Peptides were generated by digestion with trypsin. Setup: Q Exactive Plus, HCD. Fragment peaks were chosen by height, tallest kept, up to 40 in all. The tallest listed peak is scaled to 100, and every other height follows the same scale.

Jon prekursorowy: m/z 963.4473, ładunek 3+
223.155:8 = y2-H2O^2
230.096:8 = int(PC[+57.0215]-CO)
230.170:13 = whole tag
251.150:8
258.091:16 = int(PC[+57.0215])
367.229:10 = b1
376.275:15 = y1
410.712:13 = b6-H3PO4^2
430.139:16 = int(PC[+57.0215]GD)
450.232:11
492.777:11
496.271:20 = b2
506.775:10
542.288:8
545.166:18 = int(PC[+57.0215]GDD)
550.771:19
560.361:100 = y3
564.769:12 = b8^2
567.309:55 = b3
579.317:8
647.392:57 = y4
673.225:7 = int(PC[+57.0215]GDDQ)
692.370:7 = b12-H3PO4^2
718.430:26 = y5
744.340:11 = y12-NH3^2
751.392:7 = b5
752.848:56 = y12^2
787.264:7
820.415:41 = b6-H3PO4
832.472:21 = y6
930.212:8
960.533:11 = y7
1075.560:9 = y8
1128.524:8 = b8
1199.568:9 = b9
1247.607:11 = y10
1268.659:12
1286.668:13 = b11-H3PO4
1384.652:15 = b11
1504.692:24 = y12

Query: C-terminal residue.
Lysine, K.

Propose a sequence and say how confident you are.
  [+229.1629]-HEAPSS[+79.9663]PLAGQPC[+57.0215]GDDQNASPSK[+229.1629], probability 0.98

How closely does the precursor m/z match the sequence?
Theoretical m/z = 963.4477, thus error = -0.4 ppm.

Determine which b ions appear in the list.
b1, b2, b3, b5, b8, b9 and b11.

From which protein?
Nuclear receptor corepressor 1 (Ncor1, Q5RIM6), residues 154 to 176.

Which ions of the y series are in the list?
y1, y3, y4, y5, y6, y7, y8, y10 and y12.